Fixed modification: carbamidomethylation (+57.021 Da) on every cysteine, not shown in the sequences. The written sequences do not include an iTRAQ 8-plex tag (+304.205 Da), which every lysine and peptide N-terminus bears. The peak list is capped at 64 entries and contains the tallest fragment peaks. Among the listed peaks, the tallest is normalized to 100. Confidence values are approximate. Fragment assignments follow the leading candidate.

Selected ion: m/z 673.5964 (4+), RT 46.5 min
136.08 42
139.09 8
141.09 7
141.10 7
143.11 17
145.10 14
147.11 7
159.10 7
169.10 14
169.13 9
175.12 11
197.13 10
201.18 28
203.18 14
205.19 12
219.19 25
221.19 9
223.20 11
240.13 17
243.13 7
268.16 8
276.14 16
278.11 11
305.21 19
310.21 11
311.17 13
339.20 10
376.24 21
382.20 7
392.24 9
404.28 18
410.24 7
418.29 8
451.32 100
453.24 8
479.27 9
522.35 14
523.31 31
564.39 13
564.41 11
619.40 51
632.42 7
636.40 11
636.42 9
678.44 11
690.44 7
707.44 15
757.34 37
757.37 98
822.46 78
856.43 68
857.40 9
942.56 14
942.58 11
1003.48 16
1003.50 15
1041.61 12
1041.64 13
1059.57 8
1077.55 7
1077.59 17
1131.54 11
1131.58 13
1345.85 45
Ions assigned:
451.32  y1 +K
564.41  y2 +I
678.44  y3 +N
392.24  b1 +S
479.27  b2 +S
757.37  b4 +YD
856.43  b5 +V
1003.50  b6 +F
136.08  imm(Y)
305.21  tag ion
Suggested sequence: SSYDVFQLEFSDGAYNIK
Conf.: 99%
Modified residues: only the fixed ones
Formula: C109[13C]14H183N27[15N]2O38
Intensity explained: 32%
Bond coverage: 8 of 17
Source protein: Fascin (FSCN1, A0ABI7WIB7)
Location: 409-426
Order not shown by the fragments: Y3-D4, Q7-Y15
Apparently also in the isolation window: AFLADPSAFVAAAPVAAATTAAPAAAAAPAK (5+, m/z 672.98): y2 522.35, b2 523.31, y3 619.40, b3 636.40, b4 707.44, b5 822.46

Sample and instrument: The sample analysed here came from Felis catus. Sample details: time: 7 days post-infection. Protease: trypsin. The instrument in this experiment was TripleTOF 5600.